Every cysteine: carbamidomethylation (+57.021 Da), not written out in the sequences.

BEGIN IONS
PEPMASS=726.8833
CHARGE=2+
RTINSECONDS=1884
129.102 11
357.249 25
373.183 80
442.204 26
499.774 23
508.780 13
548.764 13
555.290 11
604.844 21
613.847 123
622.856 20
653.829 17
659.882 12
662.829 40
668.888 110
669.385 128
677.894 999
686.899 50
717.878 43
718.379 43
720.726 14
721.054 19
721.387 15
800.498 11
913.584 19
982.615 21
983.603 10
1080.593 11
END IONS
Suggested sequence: RTDS(+79.97)LSSLRPIK
Assignment confidence: 90%
Not ruled out: none close
PTMs: phosphorylation on S4
Theoretical neutral mass: 1451.7497 Da
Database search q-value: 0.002
Species: Bos taurus
Observed mass: 1451.752 Da
Assignments: 129.102 y1-H2O; 357.249 y3; 373.183 b3; 442.204 b4-H3PO4; 499.774 b9-H3PO4^2; 548.764 b9^2; 555.290 b5-H3PO4; 604.844 b11-H3PO4^2; 653.829 b11^2; 677.894 precursor-H3PO4^2; 717.878 precursor-H2O^2; 718.379 precursor-H2O^2 M+1; 800.498 y7; 913.584 y8

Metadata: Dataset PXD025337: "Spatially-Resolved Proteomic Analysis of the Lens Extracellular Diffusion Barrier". Source species: Bos taurus. Sample conditions: material: lens cortex (laser capture microdissected). Peptides were generated by digestion with trypsin. Run on Q Exactive Plus, fragmented with HCD.